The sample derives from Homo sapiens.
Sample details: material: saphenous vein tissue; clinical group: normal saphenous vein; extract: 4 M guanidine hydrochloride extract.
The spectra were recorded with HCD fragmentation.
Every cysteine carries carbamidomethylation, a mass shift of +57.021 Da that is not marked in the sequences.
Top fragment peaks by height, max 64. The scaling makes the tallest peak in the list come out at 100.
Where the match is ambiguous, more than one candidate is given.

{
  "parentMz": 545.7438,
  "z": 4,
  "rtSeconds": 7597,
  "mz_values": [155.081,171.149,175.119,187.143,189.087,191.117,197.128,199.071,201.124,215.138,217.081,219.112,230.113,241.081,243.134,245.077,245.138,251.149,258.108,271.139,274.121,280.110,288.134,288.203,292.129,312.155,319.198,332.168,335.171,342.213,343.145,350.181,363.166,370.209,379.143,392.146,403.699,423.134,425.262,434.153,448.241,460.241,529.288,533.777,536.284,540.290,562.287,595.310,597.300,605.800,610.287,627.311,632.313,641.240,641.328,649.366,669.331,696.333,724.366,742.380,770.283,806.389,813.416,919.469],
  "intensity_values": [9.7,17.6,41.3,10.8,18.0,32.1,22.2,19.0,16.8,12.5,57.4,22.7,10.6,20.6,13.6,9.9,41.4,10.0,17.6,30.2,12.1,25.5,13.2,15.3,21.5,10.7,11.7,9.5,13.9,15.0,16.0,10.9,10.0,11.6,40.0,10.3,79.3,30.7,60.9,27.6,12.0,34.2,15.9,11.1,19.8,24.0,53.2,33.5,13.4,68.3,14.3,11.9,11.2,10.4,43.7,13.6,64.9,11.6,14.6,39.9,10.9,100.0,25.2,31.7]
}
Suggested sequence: FACFDEEASGFIHEDHLR [99%]
Monoisotopic mass: 2178.9429 Da
Error: +1.5 ppm
Intensity explained: 59%
Protein: Myosin regulatory light polypeptide 9 (MYL9, P24844)
Residues: 107-124
Taxon: Homo sapiens
Annotation:
175.12: y1
191.12: a2
217.08: int DE-CO
219.11: b2
245.08: int DE
251.15: int IH
274.12: int SGF-H2O
288.20: y2
292.13: int SGF
335.17: y5++
363.17: int ASGF
379.14: b3
392.15: int FDE
403.70: y6++
423.13: int CFD
425.26: y3
460.24: y7++
533.78: y8++
540.29: y4
562.29: y9++
605.80: y10++
632.31: y11-H2O++
641.24: b5
641.33: y11++
669.33: y5
770.28: b6
806.39: y6
919.47: y7